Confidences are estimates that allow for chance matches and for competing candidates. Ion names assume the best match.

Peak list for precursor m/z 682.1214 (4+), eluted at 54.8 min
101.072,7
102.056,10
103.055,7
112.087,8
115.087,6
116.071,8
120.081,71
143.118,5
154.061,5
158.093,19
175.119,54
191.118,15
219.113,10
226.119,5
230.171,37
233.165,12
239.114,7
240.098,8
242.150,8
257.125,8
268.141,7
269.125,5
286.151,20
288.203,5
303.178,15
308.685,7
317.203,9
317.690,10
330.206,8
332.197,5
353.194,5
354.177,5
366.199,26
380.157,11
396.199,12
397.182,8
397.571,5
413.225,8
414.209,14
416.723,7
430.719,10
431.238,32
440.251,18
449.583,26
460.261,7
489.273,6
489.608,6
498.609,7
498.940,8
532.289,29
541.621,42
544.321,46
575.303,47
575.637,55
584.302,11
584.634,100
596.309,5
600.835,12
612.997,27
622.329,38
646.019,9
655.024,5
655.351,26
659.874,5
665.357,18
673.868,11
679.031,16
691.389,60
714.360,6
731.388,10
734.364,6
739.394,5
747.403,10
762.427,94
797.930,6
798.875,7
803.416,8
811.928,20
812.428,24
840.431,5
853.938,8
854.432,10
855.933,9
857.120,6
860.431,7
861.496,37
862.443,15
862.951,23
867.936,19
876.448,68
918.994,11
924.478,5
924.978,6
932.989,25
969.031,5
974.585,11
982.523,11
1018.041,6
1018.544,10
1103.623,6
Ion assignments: y1 +R 175.119, y2 +Q 303.178, y3 +Q 431.238, y4 +I 544.321, y5 +F 691.389, y6 +A 762.427, y7 +V 861.496, y8 +L 974.585, y9 +E 1103.623, b1 +[+229.1629]-S 317.203, b2 +E[+14.0157] 460.261, b3(2+) +R 308.685, b4 +D 731.388, b4(2+) 366.199, b5 +E 860.431, b5(2+) 430.719, b7(2+) +K[+229.1629]E 673.868, b7(3+) 449.583, b8(2+) +F 747.403, b8(3+) 498.609, b9(2+) +E 811.928, b9(3+) 541.621, b10(2+) +E 876.448, b10(3+) 584.634, b11(2+) +L 932.989, b11(3+) 622.329, b12(2+) +V 982.523, b12(3+) 655.351, b13(2+) +A 1018.041, b13(3+) 679.031, y1-NH3 158.093, y2-NH3 286.151, y3-H2O 413.225, y3-NH3 414.209, b4-NH3 714.360, b6-NH3(2+) 600.835, b7-NH3(2+) 665.357, b9-NH3(2+) 803.416, b10-NH3(2+) 867.936, b11-NH3(2+) 924.478, internal-AF-CO 191.118, internal-AF 219.113, internal-IQ 242.150, internal-QQ 257.125, internal-AFI 332.197, imm Q 101.072, imm E 102.056, imm R-NH3 112.087, imm F 120.081, cleaved tag 230.171, b8(3+) iso1 498.940, b9(2+) iso1 812.428, b11-NH3(2+) iso1 924.978, b13(2+) iso1 1018.544
Possible sequences:
1) [+229.1629]-SE[+14.0157]RDEK[+229.1629]EFEELVAFIQQR (85%)
Modified residues: a TMT 6/10/11-plex tag on the N-terminus, methylation on E2 and a TMT 6/10/11-plex tag on K6 | Precursor mass error: +2.8 ppm | Share of listed intensity explained: 71% | Bonds covered: 16 of 17 | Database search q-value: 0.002 | From protein: Titin (Ttn, A2ASS6) | Order not fixed by the main ion series: K6-E7

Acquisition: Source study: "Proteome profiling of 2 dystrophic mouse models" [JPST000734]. The sample derives from Mus musculus. Experimental condition: strain: C57BL/6 background; material: tibialis anterior muscle; health: mixed: healthy and Duchenne muscular dystrophy models; time: 80 weeks of age; multiplexed genotypes: wild type, mdx, mdx52 (3 mice each); fraction: IEF fraction 60. Digestion of the proteins employed trypsin. Fragmentation was carried out by HCD, with Q Exactive as the instrument.